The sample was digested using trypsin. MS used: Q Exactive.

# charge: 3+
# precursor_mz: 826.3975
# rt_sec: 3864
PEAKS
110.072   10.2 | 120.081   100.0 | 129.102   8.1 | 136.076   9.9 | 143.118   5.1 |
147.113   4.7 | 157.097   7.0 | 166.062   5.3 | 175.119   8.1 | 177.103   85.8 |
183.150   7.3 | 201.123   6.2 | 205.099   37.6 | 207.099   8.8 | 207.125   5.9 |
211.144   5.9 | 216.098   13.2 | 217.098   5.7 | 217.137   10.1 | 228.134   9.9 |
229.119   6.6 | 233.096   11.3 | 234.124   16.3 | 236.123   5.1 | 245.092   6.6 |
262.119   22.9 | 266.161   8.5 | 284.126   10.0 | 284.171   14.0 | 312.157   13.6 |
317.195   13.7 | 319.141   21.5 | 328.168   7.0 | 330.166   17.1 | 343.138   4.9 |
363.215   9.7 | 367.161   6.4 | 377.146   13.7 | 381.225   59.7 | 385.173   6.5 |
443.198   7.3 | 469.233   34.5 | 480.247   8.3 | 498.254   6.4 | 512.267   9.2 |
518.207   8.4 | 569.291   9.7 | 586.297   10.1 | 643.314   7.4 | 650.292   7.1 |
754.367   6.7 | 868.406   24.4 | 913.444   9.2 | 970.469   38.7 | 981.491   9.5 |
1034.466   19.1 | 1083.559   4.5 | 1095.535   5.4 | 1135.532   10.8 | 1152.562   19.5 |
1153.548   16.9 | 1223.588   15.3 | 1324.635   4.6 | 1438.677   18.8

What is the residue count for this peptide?
22 residues.

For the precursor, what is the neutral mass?
2476.171 Da, from (m/z − 1.00728) × 3.

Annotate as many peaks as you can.
y1 = 147.113 | y2 = 284.171 | y3 = 381.225 | y4 = 512.267 | y6 = 754.367 | y7 = 868.406 | y8 = 981.491 | y9 = 1095.535 | y10 = 1152.562 | y11 = 1223.588 | y12 = 1324.635 | y13 = 1438.677 | b2 = 205.099 | b3 = 319.141 | b10 = 1153.548 | y1-H2O = 129.102 | y2-H2O = 266.161 | y3-H2O = 363.215 | y5-NH3++ = 312.157 | b10-H2O = 1135.532 | a2 = 177.103 | internal DL-CO = 201.123 | internal NT = 216.098 | internal IN = 228.134 | internal DL = 229.119 | internal TM = 233.096 | internal FN-CO = 234.124 | internal FN = 262.119 | internal DLT = 330.166 | internal NFD = 377.146 | Imm-H = 110.072 | Imm-F = 120.081

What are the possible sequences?
GFNFDLTMINTAGNINNQMPHK
ID confidence: very strong, 99%
Likely also present: ADTPLYPADTIAVIGGGNVAM[+15.9949]DAAR, 3+, precursor 825.75. Ions: y1 = 175.119 | y3 = 317.195 | b4 = 385.173 | b5 = 498.254 | y6 = 650.292 | y11 = 1034.466